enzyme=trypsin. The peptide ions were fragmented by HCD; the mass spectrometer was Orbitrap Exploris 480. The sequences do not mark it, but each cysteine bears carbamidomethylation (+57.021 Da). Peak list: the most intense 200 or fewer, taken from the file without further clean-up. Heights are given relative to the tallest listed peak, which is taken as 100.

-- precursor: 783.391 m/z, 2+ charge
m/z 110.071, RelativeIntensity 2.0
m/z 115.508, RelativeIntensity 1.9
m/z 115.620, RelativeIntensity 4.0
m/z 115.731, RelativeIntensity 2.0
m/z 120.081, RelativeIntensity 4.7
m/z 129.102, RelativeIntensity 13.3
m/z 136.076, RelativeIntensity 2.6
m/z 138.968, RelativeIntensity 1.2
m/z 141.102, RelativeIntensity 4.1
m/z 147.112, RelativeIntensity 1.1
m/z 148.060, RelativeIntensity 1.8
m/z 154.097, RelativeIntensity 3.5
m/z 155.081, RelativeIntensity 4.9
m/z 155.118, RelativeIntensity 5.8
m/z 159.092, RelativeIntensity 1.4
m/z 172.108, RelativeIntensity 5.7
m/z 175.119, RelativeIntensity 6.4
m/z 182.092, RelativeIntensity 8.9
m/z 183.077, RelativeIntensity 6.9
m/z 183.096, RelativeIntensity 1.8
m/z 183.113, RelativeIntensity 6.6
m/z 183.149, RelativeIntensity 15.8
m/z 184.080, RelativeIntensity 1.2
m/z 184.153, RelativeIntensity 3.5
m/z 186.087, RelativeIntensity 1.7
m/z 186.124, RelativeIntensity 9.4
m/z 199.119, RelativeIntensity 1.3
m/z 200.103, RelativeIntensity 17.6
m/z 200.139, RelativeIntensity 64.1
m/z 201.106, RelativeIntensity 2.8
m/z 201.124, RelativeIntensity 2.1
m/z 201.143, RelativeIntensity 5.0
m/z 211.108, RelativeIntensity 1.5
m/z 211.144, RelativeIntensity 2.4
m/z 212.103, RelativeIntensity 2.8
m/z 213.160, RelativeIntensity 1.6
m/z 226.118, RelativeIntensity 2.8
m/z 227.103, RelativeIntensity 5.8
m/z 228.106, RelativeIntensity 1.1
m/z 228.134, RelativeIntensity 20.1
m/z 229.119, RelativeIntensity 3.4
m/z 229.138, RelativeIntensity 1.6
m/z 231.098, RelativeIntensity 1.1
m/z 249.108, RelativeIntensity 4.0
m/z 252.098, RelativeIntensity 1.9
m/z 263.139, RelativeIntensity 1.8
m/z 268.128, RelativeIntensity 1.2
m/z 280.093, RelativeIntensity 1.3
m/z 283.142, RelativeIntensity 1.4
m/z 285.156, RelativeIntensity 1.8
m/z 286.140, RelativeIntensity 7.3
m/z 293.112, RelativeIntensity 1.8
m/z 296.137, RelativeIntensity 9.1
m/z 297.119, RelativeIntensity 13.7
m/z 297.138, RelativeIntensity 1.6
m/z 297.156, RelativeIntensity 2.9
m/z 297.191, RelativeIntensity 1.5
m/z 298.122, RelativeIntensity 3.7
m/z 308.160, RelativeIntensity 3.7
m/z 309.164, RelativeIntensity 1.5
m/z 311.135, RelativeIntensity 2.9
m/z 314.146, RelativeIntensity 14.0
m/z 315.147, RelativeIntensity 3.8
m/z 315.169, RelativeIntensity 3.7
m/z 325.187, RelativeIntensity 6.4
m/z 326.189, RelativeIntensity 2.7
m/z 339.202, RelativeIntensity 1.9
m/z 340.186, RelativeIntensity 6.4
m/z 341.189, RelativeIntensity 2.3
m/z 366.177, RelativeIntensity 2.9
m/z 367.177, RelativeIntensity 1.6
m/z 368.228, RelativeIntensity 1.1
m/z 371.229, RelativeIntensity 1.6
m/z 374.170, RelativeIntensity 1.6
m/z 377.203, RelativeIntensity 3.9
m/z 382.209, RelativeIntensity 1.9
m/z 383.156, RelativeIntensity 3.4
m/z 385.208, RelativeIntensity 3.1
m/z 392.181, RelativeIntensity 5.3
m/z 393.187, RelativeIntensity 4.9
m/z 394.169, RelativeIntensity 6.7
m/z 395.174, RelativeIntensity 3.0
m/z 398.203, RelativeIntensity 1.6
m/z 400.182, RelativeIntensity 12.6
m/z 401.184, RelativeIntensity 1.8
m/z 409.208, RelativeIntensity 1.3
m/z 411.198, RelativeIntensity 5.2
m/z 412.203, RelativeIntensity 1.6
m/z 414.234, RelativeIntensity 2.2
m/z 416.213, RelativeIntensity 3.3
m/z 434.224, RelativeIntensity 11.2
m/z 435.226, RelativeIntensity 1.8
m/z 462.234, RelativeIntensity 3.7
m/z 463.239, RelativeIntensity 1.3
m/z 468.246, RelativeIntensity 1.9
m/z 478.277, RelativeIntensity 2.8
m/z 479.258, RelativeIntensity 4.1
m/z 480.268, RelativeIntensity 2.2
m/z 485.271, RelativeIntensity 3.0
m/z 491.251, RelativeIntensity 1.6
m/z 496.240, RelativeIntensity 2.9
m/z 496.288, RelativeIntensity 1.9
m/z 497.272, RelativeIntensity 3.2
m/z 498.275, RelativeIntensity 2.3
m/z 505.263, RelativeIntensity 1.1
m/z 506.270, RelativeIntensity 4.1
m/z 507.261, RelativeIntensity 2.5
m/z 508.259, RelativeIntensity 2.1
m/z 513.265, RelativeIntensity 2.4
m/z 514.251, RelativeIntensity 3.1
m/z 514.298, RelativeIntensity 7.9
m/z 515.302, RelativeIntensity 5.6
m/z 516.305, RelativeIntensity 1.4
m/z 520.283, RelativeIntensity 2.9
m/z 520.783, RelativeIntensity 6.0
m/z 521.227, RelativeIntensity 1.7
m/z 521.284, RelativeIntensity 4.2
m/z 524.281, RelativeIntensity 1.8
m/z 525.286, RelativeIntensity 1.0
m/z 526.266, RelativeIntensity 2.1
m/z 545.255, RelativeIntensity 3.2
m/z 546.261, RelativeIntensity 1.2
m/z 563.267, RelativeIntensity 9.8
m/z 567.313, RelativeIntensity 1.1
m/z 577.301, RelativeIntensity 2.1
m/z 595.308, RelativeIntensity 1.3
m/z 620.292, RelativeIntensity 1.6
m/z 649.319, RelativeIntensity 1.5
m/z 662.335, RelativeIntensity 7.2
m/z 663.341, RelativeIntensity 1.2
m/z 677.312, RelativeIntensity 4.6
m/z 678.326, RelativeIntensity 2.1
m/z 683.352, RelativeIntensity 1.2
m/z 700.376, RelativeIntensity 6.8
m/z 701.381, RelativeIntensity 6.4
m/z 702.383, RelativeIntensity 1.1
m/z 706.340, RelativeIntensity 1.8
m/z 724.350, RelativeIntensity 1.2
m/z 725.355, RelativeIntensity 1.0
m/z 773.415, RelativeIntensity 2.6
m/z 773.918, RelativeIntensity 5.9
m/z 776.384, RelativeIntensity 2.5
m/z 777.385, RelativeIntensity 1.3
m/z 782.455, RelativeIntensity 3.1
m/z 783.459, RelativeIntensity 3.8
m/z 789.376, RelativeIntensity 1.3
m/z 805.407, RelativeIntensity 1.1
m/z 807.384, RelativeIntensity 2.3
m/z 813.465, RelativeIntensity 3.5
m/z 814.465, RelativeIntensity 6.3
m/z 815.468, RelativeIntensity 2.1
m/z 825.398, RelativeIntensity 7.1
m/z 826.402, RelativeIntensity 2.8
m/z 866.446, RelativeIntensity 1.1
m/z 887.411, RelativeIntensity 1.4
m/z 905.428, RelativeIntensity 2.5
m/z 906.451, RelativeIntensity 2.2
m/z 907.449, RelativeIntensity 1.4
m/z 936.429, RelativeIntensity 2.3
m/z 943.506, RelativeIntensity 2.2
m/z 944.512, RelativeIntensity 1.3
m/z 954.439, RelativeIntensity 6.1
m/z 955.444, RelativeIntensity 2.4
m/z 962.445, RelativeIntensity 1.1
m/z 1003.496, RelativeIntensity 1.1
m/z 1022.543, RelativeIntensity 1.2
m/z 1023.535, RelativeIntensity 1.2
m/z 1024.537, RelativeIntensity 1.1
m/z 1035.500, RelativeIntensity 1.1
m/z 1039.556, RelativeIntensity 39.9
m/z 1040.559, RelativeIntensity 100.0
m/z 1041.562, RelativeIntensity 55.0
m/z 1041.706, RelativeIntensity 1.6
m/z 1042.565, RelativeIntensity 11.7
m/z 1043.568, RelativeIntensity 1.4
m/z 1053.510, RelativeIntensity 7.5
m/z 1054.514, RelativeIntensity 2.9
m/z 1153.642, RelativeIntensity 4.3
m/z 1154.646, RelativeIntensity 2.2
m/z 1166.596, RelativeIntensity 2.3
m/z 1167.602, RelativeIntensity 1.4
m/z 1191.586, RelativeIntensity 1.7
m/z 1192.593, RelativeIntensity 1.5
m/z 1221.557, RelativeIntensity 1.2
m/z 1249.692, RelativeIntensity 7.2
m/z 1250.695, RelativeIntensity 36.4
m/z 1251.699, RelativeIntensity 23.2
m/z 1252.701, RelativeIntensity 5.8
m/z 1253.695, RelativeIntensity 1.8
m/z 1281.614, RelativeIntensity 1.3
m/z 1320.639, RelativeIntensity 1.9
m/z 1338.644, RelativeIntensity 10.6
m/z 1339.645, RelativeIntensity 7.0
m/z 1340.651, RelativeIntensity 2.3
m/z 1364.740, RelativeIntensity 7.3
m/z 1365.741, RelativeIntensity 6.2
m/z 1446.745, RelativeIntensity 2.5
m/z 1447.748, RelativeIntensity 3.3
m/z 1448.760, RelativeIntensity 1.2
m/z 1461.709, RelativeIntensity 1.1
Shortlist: {"NIGDIVEYVEGKTE": "99%"}
Modifications: none | Formula: C68H108N16O26 | Calculated monoisotopic mass: 1564.7621 Da | Share of listed intensity explained: 26% | Bonds covered: 12 of 13 | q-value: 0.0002 | Measured neutral mass: 1564.767 Da
Annotated peaks:
200.139 a2+
228.134 b2+
400.182 b4+
434.224 y4+
1338.644 y12+
563.267 y5+
1053.510 y9+
286.140 IGD internal
662.335 y6+
825.398 y7+
1339.645 y12+ isotope
954.439 y8+
392.181 VEY internal
201.143 a2+ isotope
249.108 y2+
377.203 y3+
383.156 b4-NH3+
416.213 y4-H2O+
545.255 y5-H2O+
385.208 GDIV internal
485.271 a5+
1054.514 y9+ isotope
496.240 b5-NH3+
826.402 y7+ isotope
136.076 immonium Y
513.265 b5+
955.444 y8+ isotope
936.429 y8-H2O+
1166.596 y10+
1340.651 y12+ 2nd isotope
807.384 y7-H2O+
414.234 VEGK internal
1320.639 y12-H2O+
148.060 y1+
435.226 y4+ isotope
401.184 b4+ isotope
285.156 b3+
521.227 EYVE internal
374.170 VEY-H2O internal
491.251 VEYV internal
229.138 b2+ isotope
211.108 b2-NH3+
1167.602 y10+ isotope
887.411 b8-NH3+
595.308 b6-NH3+
1281.614 y11+
724.350 b7-NH3+
663.341 y6+ isotope
546.261 y5-H2O+ isotope
268.128 b3-NH3+
505.263 IVEY internal
1035.500 y9-H2O+
231.098 y2-H2O+
725.355 b7-NH3+ isotope